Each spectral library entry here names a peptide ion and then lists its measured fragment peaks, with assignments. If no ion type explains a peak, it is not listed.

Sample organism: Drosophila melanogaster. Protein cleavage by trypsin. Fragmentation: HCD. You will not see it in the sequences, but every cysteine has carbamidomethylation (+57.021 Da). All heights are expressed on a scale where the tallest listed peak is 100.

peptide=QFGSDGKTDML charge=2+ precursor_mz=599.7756
101.072	52	a1+
104.054	76	immonium M
120.081	100	immonium F
132.102	54	y1+
248.140	58	a2+
258.124	23	b2-H2O+
259.109	51	b2-NH3+
263.143	31	y2+
517.201	28	b5-H2O+
590.772	32	p-H2O++
664.338	31	y6+
779.367	20	y7+
919.384	58	b9-NH3+
923.417	46	y9+
Conf.: 99%

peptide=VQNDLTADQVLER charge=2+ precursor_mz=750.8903
101.072	5	immonium Q
175.120	24	y1+
200.140	6	a2+
211.109	33	b2-NH3+
228.135	71	b2+
230.078	12	internal ND
243.110	8	internal QN
304.163	11	y2+
325.152	3	b3-NH3+
342.178	8	b3+
343.162	15	internal NDL
358.137	12	internal QND
417.247	19	y3+
440.178	5	b4-NH3+
457.206	18	b4+
471.221	5	internal QNDL
516.316	8	y4+
627.349	4	y5-NH3+
644.375	40	y5+
692.351	5	y12-H2O++
759.402	27	y6+
830.440	56	y7+
913.481	3	y8-H2O+
931.488	100	y8+
1044.573	38	y9+
1159.599	25	y10+
1255.632	5	y11-H2O+
1256.621	12	y11-NH3+
1273.643	85	y11+
1384.677	7	y12-NH3+
Conf.: 99%

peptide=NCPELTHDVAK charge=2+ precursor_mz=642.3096
110.072	28	immonium H
129.103	51	y1-H2O+
130.087	16	y1-NH3+
133.044	17	immonium C(cam)
147.113	25	y1+
218.151	12	y2+
247.087	27	a2+
275.082	57	b2+
317.220	11	y3+
505.272	15	y9++
569.307	13	y5+
670.354	23	y6+
693.325	12	internal PELTHD
783.439	24	y7+
912.481	14	y8+
1009.535	100	y9+
Conf.: 99%

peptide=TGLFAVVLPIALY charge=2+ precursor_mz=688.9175
120.081	100	immonium F
136.076	84	immonium Y
182.082	78	y1+
254.150	14	b3-H2O+
272.161	28	b3+
282.182	78	internal PIA
295.166	36	y2+
395.267	36	internal LPIA
490.271	30	b5+
561.343	16	a6+
576.340	23	y5+
589.337	41	b6+
801.490	35	b8+
Conf.: 98%

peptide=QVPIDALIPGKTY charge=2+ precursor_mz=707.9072
101.072	7	a1+
136.076	29	immonium Y
182.082	6	y1+
200.140	71	a2+
210.124	9	b2-H2O+
228.135	31	b2+
283.129	6	y2+
283.178	43	internal PGK
300.156	7	internal IDA
326.172	34	internal PID
384.225	13	internal PGKT
397.209	27	internal PIDA
510.294	43	internal PIDAL
547.295	7	y5-H2O+
565.300	100	y5+
607.312	7	b6-NH3+
623.381	19	internal PIDALI
678.387	15	y6+
832.498	6	b8-H2O+
977.532	7	y9+
1187.675	17	y11+
Conf.: 99%